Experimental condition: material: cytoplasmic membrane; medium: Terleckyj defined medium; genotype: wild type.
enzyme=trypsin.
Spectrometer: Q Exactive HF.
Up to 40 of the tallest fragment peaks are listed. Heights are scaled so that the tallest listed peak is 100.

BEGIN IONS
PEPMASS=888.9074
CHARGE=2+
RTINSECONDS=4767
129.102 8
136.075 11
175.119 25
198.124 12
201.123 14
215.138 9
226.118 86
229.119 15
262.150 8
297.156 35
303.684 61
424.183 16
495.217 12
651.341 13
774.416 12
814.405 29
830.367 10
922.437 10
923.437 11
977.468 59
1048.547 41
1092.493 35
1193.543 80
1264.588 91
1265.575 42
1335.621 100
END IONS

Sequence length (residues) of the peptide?
Residue count: 15.

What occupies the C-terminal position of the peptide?
That is arginine (R).

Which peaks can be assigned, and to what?
175.119 = y1 +R, 262.150 = y2 +S, 651.341 = y5 +FEL, 814.405 = y6 +Y, 977.468 = y7 +Y, 1092.493 = y8 +D, 1193.543 = y9 +T, 1264.588 = y10 +A, 1335.621 = y11 +A, 424.183 = b4-H2O, 495.217 = b5-H2O, 198.124 = int PQ-CO, 201.123 = int LS, 226.118 = int PQ, 297.156 = int PQA, 136.075 = immonium Y

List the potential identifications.
1. ESPQAATDYYFELSR (0.99)

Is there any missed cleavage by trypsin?
There are none.

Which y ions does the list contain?
y1, y2, y5, y6, y7, y8, y9, y10 and y11.